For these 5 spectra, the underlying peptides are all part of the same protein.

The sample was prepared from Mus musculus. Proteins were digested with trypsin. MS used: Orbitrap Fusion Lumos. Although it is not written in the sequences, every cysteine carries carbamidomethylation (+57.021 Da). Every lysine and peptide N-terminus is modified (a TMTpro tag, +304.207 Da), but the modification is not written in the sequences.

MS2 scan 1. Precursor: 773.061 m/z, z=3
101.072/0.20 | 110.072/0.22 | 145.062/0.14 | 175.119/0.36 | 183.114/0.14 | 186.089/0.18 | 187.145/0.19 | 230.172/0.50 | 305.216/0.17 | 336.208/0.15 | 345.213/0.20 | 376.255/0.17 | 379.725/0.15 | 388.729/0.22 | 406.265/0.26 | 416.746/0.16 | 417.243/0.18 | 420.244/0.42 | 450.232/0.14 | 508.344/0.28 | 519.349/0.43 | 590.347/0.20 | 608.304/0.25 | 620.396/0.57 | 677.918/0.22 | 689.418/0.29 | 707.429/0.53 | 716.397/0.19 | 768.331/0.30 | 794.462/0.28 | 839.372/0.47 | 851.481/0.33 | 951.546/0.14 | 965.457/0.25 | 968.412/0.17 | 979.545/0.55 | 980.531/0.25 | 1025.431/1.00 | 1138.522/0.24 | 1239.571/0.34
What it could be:
1) TLTSSGQVTLGEACSASTSR (confidence 0.99)
Explained peaks:
  101.07 imm. Q
  145.06 internal-SG
  175.12 y1
  186.09 internal-GQ
  305.22 tag ion
  406.27 b1
  450.23 y4
  519.35 b2
  608.30 y6
  620.40 b3
  689.42 b4-H2O
  707.43 b4
  768.33 y7
  794.46 b5
  839.37 y8
  851.48 b6
  951.55 a7
  968.41 y9
  979.55 b7
  1025.43 y10
  1138.52 y11
  1239.57 y12

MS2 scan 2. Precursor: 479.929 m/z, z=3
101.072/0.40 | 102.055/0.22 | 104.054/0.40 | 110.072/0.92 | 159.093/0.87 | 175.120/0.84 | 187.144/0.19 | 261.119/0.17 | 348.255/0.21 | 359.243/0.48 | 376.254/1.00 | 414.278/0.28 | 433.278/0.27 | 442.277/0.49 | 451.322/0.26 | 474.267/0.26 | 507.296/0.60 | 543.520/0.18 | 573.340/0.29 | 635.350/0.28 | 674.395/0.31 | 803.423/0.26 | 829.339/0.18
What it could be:
1) AMQETVDALR (confidence 0.99)
Explained peaks:
  101.07 imm. Q
  102.06 imm. E
  104.05 imm. M
  175.12 y1
  348.26 a1
  359.24 y3
  376.25 b1
  474.27 y4
  507.30 b2
  573.34 y5
  635.35 b3
  674.40 y6
  803.42 y7

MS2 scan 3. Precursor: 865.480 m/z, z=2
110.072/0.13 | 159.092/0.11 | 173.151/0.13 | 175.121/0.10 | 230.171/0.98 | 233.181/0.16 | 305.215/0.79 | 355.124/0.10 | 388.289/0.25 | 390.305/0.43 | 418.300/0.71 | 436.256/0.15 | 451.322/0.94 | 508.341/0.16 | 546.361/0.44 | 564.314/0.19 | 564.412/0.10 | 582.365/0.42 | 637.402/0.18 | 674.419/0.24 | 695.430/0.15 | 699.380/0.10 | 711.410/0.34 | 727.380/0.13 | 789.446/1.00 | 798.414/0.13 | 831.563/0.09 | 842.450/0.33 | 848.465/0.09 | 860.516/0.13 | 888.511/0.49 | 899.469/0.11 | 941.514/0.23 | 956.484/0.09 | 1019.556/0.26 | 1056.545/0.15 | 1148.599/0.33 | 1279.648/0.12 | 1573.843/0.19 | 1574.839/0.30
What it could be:
1) LQQDVMEMK (confidence 0.99)
Explained peaks:
  305.22 tag ion
  390.31 a1
  418.30 b1
  451.32 y1
  546.36 b2
  582.37 y2
  674.42 b3
  711.41 y3
  789.45 b4
  842.45 y4
  860.52 a5
  888.51 b5
  941.51 y5
  1019.56 b6
  1056.55 y6
  1148.60 b7
  1279.65 b8

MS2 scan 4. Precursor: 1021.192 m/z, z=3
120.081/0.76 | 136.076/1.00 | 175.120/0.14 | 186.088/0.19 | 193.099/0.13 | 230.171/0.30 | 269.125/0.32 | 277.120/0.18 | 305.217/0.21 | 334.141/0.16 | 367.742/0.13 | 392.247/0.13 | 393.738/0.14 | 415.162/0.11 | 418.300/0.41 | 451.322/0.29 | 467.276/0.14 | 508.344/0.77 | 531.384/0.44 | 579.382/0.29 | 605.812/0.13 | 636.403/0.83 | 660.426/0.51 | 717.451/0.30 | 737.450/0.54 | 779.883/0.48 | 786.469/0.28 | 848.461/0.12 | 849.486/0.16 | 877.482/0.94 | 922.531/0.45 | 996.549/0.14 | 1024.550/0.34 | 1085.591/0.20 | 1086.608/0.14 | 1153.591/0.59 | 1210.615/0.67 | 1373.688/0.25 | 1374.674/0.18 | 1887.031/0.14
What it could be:
1) LIEGCFEGYNATVFAYGQTGAGK (confidence 0.99)
Explained peaks:
  120.08 imm. F
  136.08 imm. Y
  186.09 internal-NA
  277.12 internal-FE
  305.22 tag ion
  334.14 internal-FEG
  418.30 b1
  451.32 y1
  508.34 y2
  531.38 b2
  579.38 y3
  636.40 y4
  660.43 b3
  717.45 b4
  737.45 y5
  849.49 a5
  877.48 b5
  922.53 y7
  996.55 a6
  1024.55 b6
  1085.59 y8
  1153.59 b7
  1210.62 b8
  1373.69 b9

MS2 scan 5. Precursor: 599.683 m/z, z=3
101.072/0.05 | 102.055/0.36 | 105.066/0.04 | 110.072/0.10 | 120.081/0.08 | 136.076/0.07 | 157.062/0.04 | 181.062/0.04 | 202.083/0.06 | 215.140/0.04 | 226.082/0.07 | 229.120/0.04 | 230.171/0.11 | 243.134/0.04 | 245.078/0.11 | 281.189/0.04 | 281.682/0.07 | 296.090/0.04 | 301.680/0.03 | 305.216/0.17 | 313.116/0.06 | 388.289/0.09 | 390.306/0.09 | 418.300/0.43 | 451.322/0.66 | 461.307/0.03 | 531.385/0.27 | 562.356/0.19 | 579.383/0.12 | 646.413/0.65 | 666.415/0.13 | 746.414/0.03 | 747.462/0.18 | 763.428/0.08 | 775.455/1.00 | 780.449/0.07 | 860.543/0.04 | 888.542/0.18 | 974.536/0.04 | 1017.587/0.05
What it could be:
1) LIDELENSQK (confidence 0.99)
Explained peaks:
  101.07 imm. Q
  102.06 imm. E
  202.08 internal-NS
  215.14 internal-EL-CO
  229.12 internal-ID
  243.13 internal-EL
  245.08 internal-DE
  281.68 y2-NH3(2+)
  305.22 tag ion
  390.31 a1
  418.30 b1
  451.32 y1
  531.39 b2
  562.36 y2-NH3
  579.38 y2
  646.41 b3
  666.42 y3
  747.46 a4
  763.43 y4-NH3
  775.46 b4
  860.54 a5
  888.54 b5
  1017.59 b6

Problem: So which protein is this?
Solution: Kinesin-like protein KIF21A (Kif21a, Q9QXL2).